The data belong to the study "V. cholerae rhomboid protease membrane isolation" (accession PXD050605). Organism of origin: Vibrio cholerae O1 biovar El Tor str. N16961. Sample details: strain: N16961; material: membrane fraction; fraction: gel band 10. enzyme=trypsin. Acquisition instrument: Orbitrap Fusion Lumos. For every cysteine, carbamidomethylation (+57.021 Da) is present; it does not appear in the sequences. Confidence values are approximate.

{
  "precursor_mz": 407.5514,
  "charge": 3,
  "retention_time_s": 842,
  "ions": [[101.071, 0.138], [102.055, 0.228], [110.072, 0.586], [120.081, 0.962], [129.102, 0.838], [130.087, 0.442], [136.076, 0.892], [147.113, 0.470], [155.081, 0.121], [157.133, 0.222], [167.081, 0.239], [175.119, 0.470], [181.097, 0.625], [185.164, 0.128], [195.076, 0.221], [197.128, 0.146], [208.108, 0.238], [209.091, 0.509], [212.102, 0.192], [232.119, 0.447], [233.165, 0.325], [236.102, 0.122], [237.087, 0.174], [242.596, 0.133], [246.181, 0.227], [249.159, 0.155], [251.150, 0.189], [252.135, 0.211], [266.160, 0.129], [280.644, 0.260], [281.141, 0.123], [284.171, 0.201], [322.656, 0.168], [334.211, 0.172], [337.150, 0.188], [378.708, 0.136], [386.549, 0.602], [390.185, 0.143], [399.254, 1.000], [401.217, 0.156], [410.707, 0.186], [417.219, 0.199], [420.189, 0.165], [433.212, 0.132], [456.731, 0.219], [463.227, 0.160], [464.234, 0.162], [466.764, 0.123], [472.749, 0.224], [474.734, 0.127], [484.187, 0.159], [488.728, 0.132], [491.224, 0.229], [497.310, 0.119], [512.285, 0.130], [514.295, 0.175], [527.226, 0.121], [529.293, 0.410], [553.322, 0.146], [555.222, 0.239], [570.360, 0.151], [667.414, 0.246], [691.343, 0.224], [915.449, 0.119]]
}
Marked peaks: 175.119: y1 +R, 417.219: y3 +QN, 472.749: y7^2+, 529.293: y8^2+ +I, 691.343: b5, 464.234: y7-17^2+, 915.449: b7-17, 249.159: a2, 101.071: imm Q, 102.055: imm E, 136.076: imm Y
Matches:
* YIREELQNR: 0.98
Molecular formula: C52H85N17O17
Theoretical neutral mass: 1219.6309 Da
Precursor error: +1.2 ppm
Protein match: 3'3'-cGAMP-specific phosphodiesterase 2 (VC_A0210, Q9KMV8)
Taxon: Vibrio cholerae
Measured neutral mass: 1219.632 Da
Order not shown by the fragments: R3-E5, Q7-N8